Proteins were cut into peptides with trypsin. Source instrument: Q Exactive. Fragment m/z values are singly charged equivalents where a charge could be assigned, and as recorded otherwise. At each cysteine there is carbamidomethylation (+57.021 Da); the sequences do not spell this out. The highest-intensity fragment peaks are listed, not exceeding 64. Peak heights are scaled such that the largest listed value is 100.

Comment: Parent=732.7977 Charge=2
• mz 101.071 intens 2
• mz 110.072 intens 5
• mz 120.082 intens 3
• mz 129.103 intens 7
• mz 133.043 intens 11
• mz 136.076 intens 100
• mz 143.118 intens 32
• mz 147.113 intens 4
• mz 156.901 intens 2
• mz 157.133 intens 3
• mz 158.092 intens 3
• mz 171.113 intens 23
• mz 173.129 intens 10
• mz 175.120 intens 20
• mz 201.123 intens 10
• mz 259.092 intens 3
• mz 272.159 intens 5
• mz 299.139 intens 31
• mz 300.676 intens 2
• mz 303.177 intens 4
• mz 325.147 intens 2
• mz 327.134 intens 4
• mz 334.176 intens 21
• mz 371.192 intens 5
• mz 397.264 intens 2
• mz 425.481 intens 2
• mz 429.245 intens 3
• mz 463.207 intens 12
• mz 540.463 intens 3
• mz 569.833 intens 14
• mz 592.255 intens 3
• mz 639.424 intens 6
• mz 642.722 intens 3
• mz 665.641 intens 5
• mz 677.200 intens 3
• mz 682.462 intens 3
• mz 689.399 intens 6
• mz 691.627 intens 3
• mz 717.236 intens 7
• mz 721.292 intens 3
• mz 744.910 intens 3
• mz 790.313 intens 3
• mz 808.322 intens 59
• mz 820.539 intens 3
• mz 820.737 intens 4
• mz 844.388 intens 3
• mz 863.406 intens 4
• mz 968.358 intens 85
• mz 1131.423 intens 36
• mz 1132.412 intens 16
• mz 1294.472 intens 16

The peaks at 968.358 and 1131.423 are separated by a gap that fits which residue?
The gap comes to 163.065. The residue that fits is tyrosine (Y), residue mass 163.063.

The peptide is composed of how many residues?
The peptide has 11 residues.

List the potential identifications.
AVYYCSEECQR
ID confidence: almost certain, 99%

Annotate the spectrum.
101.071 [imm Q]; 133.043 [imm C(cam)]; 136.076 [imm Y]; 143.118 [a2]; 158.092 [y1-NH3]; 171.113 [b2]; 175.120 [y1]; 259.092 [internal-EE]; 299.139 [internal-YY-CO]; 303.177 [y2]; 327.134 [internal-YY]; 334.176 [b3]; 463.207 [y3]; 592.255 [y4]; 721.292 [y5]; 790.313 [y6-H2O]; 808.322 [y6]; 968.358 [y7]; 1131.423 [y8]; 1294.472 [y9]

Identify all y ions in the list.
y1, y2, y3, y4, y5, y6, y7, y8 and y9.